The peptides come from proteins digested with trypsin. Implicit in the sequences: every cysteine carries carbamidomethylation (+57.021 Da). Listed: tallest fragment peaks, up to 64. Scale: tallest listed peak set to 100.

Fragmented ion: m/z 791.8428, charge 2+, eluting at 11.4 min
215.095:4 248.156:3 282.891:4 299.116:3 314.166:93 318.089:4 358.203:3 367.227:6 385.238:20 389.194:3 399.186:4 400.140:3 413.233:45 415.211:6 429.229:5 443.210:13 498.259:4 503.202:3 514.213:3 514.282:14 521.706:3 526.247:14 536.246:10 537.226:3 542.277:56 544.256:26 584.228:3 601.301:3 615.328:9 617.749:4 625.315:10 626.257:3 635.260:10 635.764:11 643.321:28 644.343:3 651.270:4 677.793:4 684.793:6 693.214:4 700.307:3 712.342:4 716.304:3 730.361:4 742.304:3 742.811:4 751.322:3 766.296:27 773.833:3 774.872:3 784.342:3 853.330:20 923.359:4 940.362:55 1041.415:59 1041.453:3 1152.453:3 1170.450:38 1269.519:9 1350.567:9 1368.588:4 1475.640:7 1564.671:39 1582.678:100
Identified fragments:
248.156	y2
314.166	b3
318.089	int SDD
358.203	y3-H2O
385.238	a4
413.233	b4
429.229	int VVET
443.210	int DVVE
514.282	a5
536.246	y4
542.277	b5
615.328	a6
625.315	b6-H2O
626.257	y11-H2O++
635.260	y11++
635.764	y11++ iso1
643.321	b6
651.270	y5
684.793	y12++
712.342	b7-H2O
730.361	b7
742.304	y13++
742.811	y13++ iso1
766.296	y6
853.330	y7
940.362	y8
1041.415	y9
1152.453	y10-H2O
1170.450	y10
1269.519	y11
1350.567	y12-H2O
1368.588	y12
1582.678	precursor
Candidate peptides:
1. VDVVETSSDDCQTK - 99%
Calculated mass: 1581.6828 Da
Share of listed intensity explained: 79%
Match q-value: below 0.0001